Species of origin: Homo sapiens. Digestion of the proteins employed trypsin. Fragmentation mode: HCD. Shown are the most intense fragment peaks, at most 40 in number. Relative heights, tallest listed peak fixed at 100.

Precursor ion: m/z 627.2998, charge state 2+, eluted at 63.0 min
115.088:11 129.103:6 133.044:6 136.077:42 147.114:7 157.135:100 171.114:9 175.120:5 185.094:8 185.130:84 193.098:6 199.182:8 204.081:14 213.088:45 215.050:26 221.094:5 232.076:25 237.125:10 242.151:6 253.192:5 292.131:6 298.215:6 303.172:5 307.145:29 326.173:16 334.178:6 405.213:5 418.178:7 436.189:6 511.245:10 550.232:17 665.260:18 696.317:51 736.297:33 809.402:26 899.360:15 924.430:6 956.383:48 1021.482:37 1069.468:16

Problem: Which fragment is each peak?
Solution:
y1 +K 147.114
y2 +C(+57.02) 307.145
y3 +Q(+0.98) 436.189
y4 +N 550.232
y5 +D 665.260
y6 +A 736.297
y7 +Y 899.360
y8 +G 956.383
y9 +L 1069.468
b2 +AL 185.130
b3 +L 298.215
y1-H2O 129.103
y3-H2O 418.178
a2 157.135
LG internal 171.114
GY-CO internal 193.098
GY internal 221.094
GYA internal 292.131
LGY internal 334.178
LGYA internal 405.213
imm(C(cam)) 133.044
imm(Y) 136.077

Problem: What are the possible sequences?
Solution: ALLGYADNQ(+0.98)C(+57.02)K (0.90); ALLGYADN(+0.98)QC(+57.02)K (0.10)